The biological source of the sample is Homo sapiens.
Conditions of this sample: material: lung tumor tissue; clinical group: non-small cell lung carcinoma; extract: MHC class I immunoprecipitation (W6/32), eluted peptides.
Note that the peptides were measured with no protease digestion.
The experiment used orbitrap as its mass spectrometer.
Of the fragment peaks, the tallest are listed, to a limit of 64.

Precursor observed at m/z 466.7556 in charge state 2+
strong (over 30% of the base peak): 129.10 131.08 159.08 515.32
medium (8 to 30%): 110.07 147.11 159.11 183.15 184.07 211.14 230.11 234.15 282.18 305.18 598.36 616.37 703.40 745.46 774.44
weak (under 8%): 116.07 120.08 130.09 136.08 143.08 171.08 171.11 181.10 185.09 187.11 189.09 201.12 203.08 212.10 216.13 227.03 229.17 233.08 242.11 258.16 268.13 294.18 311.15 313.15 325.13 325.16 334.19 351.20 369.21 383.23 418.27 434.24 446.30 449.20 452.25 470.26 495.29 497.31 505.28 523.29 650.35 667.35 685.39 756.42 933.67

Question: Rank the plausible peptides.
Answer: SAASTPLASK - confident

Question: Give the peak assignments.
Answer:
m/z 147.11: y1+
m/z 234.15: y2+
m/z 305.18: y3+
m/z 418.27: y4+
m/z 515.32: y5+
m/z 258.16: y5++
m/z 616.37: y6+
m/z 703.40: y7+
m/z 774.44: y8+
m/z 159.08: b2+
m/z 230.11: b3+
m/z 129.10: y1-H2O+
m/z 130.09: y1-NH3+
m/z 216.13: y2-H2O+
m/z 497.31: y5-H2O+
m/z 598.36: y6-H2O+
m/z 685.39: y7-H2O+
m/z 756.42: y8-H2O+
m/z 212.10: b3-H2O+
m/z 131.08: a2+
m/z 143.08: AA internal
m/z 171.08: ST-H2O internal
m/z 183.15: PL-CO internal
m/z 189.09: ST internal
m/z 211.14: PL internal
m/z 282.18: PLA internal
m/z 369.21: PLAS internal
m/z 383.23: TPLA internal